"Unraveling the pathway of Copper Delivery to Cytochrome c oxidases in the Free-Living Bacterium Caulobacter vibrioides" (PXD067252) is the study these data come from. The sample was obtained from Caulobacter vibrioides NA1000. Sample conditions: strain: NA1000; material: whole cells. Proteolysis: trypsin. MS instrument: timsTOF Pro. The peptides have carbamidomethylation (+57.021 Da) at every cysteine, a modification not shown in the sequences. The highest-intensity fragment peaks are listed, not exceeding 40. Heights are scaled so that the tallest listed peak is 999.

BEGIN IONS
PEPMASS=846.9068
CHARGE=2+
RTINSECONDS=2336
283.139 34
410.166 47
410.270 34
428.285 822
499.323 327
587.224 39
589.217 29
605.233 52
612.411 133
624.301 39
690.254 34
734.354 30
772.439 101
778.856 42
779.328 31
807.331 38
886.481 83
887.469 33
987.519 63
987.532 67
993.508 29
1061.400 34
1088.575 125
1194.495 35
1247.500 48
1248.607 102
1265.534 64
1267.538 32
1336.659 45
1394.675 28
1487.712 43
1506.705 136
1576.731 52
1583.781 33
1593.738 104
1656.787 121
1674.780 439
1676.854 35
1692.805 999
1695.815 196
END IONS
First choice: VSNGSCTTNCLAPIAK 0.99
PTMs: only the fixed ones
Elemental formula: C68H117N21O25S2
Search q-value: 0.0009
From protein: Glyceraldehyde 3-phosphate dehydrogenase (CCNA_03358, A0A0H3CEP3)
Species: Caulobacter vibrioides
Neutral mass: 1691.799 Da
Peak assignments: 428.285 (y4) | 499.323 (y5) | 612.411 (y6) | 772.439 (y7) | 886.481 (y8) | 987.532 (y9) | 1088.575 (y10) | 1248.607 (y11) | 1506.705 (y14) | 1593.738 (y15) | 605.233 (b6) | 807.331 (b8) | 1194.495 (b11) | 1265.534 (b12) | 1576.731 (y15-NH3) | 283.139 (b3-H2O) | 587.224 (b6-H2O) | 1247.500 (b12-H2O) | 1692.805 (precursor)